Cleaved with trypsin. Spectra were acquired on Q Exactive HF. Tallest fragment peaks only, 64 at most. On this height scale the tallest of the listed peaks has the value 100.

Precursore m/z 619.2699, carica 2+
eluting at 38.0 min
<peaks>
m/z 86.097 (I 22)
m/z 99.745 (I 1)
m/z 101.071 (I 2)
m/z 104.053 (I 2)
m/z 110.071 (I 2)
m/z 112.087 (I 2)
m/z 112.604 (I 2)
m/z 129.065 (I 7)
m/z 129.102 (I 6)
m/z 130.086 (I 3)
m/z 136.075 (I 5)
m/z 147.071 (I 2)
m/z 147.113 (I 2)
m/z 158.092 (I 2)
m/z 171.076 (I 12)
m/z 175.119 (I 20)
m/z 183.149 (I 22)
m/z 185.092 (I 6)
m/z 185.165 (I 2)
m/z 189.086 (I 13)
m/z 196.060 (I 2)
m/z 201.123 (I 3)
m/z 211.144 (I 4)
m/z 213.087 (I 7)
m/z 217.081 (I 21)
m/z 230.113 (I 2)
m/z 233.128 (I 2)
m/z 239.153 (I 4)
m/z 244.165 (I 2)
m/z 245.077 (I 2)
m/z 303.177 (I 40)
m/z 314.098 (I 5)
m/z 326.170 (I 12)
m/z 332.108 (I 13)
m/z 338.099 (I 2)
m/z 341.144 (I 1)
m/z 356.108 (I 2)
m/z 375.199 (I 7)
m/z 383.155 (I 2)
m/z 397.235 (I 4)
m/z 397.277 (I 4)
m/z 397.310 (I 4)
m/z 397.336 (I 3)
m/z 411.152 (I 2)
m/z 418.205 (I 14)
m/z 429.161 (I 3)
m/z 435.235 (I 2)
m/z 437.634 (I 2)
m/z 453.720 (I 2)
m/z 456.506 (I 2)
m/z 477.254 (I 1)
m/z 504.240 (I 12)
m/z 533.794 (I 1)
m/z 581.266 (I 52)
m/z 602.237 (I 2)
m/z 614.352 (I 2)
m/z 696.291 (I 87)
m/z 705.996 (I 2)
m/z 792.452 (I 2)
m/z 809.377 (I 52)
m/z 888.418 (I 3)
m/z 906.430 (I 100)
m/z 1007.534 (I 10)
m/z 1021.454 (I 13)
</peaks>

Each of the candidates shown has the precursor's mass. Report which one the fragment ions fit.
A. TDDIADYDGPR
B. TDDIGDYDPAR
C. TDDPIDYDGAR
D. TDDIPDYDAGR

C fits best. The counts of b and y ions that match are 6 for A, 6 for B, 12 for C and 10 for D.

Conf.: very strong, 99%
Fragment ions: 86.097 [Imm-L/I], 101.071 [internal-GA-CO], 112.087 [Imm-R-NH3], 129.065 [internal-GA], 136.075 [Imm-Y], 158.092 [y1-NH3], 175.119 [y1], 183.149 [internal-PI-CO], 185.092 [internal-DP-CO], 189.086 [a2], 211.144 [internal-PI], 213.087 [internal-DP], 217.081 [b2], 303.177 [y3], 314.098 [b3-H2O], 326.170 [internal-DPI], 332.108 [b3], 411.152 [b4-H2O], 418.205 [y4], 429.161 [b4], 453.720 [y8²⁺], 581.266 [y5], 696.291 [y6], 809.377 [y7], 888.418 [y8-H2O], 906.430 [y8], 1021.454 [y9]